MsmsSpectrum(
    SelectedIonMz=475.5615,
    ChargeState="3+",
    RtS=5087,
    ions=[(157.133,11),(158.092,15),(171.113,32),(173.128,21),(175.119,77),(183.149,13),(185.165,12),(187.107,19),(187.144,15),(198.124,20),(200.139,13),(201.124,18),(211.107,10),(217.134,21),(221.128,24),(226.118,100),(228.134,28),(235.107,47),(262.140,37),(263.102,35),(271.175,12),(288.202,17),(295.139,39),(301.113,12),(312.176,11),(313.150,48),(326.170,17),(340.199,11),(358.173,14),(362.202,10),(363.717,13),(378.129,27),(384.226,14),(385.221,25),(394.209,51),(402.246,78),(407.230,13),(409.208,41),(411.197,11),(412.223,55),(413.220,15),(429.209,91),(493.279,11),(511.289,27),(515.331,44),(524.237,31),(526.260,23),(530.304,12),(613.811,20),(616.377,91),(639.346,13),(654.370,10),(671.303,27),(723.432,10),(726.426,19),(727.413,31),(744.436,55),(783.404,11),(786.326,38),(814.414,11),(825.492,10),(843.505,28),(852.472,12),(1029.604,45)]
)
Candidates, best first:
  KNDAPLDFDFDK, probability 99%
PTMs: none | Theoretical neutral mass: 1423.6620 Da | Precursor error: +0.5 ppm | Protein match: Arginine--tRNA ligase (argS, Q5LQI6) | Neutral mass: 1423.663 Da | Residues the ladder does not order: K1-D3, D11-K12
Peak annotations: b2-NH3 at 226.12, b4 at 429.21, y3 at 409.21, y6 at 786.33, y2 at 262.14, y4 at 524.24, y5 at 671.30, DFD internal at 378.13, b5 at 526.26, PLD internal at 326.17, b3 at 358.17, b6 at 639.35, NDA internal at 301.11, b4-H2O at 411.20
Probable second peptide in the scan: AVPQSVVQTINIR, 3+, precursor 475.61. Ions: b2 at 171.11, y1 at 175.12, y2 at 288.20, y3 at 402.25, y4 at 515.33, y5 at 616.38, y6 at 744.44, y7 at 843.51, y9 at 1029.60

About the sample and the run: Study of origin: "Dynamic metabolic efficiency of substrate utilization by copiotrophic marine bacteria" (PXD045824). Species listed for the study: Alteromonas macleodii and Ruegeria pomeroyi DSS-3. The sample: strain: DSS-3; material: cells; medium: glucose + acetate. Enzyme used for proteolysis: trypsin. Measured on Orbitrap Fusion.